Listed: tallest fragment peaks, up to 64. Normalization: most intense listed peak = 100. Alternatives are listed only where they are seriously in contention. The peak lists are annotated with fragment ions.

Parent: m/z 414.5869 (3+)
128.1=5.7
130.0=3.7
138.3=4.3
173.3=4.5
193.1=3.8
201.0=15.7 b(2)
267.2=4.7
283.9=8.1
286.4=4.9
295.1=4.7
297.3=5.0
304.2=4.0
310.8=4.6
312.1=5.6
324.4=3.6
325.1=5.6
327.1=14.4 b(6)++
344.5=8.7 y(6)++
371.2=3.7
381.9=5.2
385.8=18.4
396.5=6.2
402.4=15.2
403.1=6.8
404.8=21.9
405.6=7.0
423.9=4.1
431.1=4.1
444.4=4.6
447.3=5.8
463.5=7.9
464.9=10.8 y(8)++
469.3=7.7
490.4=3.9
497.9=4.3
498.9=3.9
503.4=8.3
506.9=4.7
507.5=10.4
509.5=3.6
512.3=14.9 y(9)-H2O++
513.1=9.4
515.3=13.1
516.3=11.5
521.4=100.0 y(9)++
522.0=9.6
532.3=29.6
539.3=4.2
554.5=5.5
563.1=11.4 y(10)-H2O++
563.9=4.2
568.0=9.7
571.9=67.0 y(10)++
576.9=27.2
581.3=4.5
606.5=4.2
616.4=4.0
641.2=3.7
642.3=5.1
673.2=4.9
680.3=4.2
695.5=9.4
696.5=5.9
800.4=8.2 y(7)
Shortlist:
1. VTIKLPEDAKK	firm
Mods: none
Mass error: -0.2 ppm
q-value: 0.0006
Organism: Oryza sativa
Stretches of unproven order: E7-K11

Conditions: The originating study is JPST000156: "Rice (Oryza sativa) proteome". The sample under study is from Oryza sativa. Enzyme: trypsin. Note that the instrument was LTQ Orbitrap. Fragments were measured at unit resolution, so match them within 0.5 m/z.